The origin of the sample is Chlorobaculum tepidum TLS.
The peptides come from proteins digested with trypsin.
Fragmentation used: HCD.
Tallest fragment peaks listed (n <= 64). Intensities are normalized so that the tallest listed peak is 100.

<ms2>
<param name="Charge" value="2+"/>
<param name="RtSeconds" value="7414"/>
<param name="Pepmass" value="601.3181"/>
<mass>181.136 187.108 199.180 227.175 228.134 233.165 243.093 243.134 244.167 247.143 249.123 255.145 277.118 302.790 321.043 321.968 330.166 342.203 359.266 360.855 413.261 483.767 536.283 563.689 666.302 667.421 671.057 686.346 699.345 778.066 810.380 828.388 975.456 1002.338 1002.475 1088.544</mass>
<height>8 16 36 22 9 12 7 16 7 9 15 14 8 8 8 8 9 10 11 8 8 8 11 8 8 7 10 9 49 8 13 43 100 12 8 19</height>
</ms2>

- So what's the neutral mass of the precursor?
  Evaluating 2 × (m/z − 1.00728) gives 1200.622 Da.

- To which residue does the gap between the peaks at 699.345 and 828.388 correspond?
  A difference of 129.043 is observed; it matches glutamate (E), residue mass 129.043.

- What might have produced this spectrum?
  1. LLFEYTYPR [99%]

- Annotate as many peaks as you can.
  536.283 (y4), 699.345 (y5), 828.388 (y6), 975.456 (y7), 1088.544 (y8), 227.175 (b2), 255.145 (y2-NH3), 810.380 (y6-H2O), 199.180 (a2), 249.123 (int FE-CO), 277.118 (int FE)

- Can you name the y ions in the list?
  y4, y5, y6, y7 and y8.